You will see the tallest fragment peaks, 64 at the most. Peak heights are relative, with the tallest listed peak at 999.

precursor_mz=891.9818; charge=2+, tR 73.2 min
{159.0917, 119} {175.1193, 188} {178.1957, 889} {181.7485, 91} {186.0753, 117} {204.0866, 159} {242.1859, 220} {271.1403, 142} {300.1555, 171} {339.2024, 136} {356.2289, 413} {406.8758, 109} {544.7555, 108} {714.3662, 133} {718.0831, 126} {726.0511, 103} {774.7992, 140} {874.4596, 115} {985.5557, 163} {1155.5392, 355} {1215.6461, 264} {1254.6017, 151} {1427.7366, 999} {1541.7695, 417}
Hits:
- LKNPDTEQELEVLVR (prob. 90%)
Modified residues: none
Precursor mass error: -1.8 ppm
Matched intensity: 50%
Backbone bonds with an ion: 5 of 14
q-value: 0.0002
From protein: Intermembrane lipid transfer protein VPS13D (VPS13D, Q5THJ4)
Protein's organism: Homo sapiens
Observed mass: 1781.949 Da
Residues the ladder does not order: L1-K2, P4-D5, T6-E7, Q8-V14
Assignments: {"y1": 175.1193, "b2": 242.1859, "b3-NH3": 339.2024, "b3": 356.2289, "y12++": 714.3662, "y8": 985.5557, "y10": 1215.6461, "y12": 1427.7366, "y13": 1541.7695}

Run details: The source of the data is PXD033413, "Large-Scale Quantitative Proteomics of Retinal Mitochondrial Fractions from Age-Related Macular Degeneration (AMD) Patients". The specimen is from Homo sapiens. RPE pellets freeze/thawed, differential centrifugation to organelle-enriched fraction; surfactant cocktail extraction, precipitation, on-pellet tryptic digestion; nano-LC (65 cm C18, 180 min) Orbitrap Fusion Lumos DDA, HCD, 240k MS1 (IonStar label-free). Sample conditions: material: retinal pigment epithelium, organelle-enriched fraction; clinical group: early AMD (Minnesota Grading System stage 2). The sample was digested using trypsin. Mass spectrometer used: Orbitrap Fusion Lumos.